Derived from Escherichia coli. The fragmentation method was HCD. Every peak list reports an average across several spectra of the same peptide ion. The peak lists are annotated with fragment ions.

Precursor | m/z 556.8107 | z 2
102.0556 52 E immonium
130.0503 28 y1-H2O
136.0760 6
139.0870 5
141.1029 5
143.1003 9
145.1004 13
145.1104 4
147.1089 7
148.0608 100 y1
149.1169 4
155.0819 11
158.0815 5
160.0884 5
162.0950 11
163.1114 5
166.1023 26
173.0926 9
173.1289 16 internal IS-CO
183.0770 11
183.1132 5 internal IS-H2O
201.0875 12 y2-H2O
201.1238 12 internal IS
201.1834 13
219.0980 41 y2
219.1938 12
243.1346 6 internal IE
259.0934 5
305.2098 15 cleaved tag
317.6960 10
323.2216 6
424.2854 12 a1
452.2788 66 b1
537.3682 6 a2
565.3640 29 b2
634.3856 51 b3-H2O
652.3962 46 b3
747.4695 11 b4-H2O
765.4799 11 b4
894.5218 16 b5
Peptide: [iTRAQ8plex]-FISIEAE, probability 0.99
Theoretical neutral mass: 1111.6068 Da
Protein: Large ribosomal subunit protein bL27 (rpmA, P0A7L8)
Protein positions: 79-85
Taxon: Escherichia coli
Residues the ladder does not order: none